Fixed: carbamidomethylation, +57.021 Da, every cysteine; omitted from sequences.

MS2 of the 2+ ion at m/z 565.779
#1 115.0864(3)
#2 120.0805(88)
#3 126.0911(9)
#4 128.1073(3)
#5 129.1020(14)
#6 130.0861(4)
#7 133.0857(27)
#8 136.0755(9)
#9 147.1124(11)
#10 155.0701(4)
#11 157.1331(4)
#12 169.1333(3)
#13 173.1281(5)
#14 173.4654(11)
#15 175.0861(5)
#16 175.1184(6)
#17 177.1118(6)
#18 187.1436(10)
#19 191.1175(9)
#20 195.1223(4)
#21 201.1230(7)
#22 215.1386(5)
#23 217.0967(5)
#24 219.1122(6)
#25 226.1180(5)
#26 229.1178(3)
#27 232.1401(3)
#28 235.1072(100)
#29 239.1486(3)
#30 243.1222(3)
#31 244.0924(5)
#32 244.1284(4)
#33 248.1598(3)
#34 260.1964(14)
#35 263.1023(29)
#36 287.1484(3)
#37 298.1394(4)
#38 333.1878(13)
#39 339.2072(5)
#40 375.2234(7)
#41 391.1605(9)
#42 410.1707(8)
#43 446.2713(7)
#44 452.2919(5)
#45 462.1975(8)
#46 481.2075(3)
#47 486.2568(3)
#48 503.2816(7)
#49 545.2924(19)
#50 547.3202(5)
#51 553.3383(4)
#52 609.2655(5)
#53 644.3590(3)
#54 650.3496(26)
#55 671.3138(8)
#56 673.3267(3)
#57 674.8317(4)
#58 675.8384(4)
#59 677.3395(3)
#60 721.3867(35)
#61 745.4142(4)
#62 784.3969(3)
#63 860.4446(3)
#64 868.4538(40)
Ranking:
  DFFAFQDIK, probability 0.99
Modified residues: none
Explained intensity: 64%
Order not fixed by the main ion series: D1-F2
Matched peaks:
147.1124: y1
260.1964: y2
375.2234: y3
503.2816: y4
650.3496: y5
721.3867: y6
868.4538: y7
263.1023: b2
410.1707: b3
481.2075: b4
129.1020: y1-H2O
130.0861: y1-NH3
486.2568: y4-NH3
235.1072: a2
191.1175: int. FA-CO
201.1230: int. DI-CO
219.1122: int. FA
229.1178: int. DI
244.0924: int. QD
391.1605: int. FQD
462.1975: int. AFQD
120.0805: immonium F

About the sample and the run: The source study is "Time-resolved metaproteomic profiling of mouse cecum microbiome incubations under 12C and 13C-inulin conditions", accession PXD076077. Proteolysis: trypsin. Instrument: Orbitrap Fusion; fragmentation: HCD.